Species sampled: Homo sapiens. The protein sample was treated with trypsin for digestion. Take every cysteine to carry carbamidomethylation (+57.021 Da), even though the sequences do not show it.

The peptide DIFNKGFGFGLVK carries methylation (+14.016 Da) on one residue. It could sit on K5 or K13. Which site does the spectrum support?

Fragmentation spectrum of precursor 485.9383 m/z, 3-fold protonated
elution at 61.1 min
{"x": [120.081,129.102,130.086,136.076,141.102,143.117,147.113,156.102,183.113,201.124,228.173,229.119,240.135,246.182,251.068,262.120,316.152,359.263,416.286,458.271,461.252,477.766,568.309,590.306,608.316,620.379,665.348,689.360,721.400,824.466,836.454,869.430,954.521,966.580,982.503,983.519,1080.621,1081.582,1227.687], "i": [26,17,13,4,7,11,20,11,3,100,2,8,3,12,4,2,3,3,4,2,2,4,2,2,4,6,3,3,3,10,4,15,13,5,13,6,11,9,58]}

Agreement with y(1) at 147.113, y(2) at 246.182 and y(8) at 824.466 is found for K5 but not for K13. Site: K5. Peptide: DIFNK[+14.0157]GFGFGLVK.

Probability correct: 90%
Peak identities: 120.081 imm. F, 129.102 y(1)-H2O, 130.086 y(1)-NH3, 147.113 y(1), 201.124 a(2), 229.119 b(2), 246.182 y(2), 262.120 FN internal, 359.263 y(3), 416.286 y(4), 461.252 FNK[+14.0157]G internal, 620.379 y(6), 689.360 b(6), 824.466 y(8), 966.580 y(9), 1080.621 y(10), 1227.687 y(11)